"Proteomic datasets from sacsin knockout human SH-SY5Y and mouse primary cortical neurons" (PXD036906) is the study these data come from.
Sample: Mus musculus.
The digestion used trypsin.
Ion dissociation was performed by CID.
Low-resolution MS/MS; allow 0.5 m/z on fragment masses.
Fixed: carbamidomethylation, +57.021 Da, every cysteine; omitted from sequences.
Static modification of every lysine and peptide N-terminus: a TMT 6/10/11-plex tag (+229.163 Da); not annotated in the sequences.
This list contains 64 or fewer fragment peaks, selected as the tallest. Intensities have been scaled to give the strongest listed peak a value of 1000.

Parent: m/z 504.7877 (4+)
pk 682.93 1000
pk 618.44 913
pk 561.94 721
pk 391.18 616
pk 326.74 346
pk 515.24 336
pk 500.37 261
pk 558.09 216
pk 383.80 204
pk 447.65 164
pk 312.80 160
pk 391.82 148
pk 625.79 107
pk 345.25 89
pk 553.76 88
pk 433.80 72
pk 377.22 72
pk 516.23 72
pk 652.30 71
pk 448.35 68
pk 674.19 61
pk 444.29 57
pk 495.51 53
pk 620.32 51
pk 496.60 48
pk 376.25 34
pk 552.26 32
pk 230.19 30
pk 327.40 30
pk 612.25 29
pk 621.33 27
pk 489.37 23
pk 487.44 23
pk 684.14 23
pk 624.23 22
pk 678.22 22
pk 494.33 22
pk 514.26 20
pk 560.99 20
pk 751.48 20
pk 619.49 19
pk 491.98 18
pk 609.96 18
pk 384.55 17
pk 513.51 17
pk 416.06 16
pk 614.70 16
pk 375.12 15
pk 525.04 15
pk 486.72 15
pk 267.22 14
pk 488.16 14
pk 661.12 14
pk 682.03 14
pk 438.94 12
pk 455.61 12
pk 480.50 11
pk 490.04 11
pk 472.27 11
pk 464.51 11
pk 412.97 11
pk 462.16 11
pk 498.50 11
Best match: DVAHEILNEAYRK
ID confidence: 99%
Elemental formula: C84[13C]8H148N22[15N]2O26 | Intensity explained: 78% | Cleavages seen: 8 of 12 | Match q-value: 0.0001 | Species: Mus musculus
Identified fragments: b4(2+) (326.74) | b1 (345.25) | y1 (376.25) | y4(2+) (383.80) | b5(2+) (391.18) | b2 (444.29) | b6(2+) (447.65) | a3 (487.44) | precursor-18(4+) (500.37) | b3 (515.24) | b3 isotope (516.23) | y12(3+) (558.09) | y7(2+) (561.94) | y8(2+) (618.44) | b9(2+) (625.79) | b4 (652.30) | y9(2+) (682.93)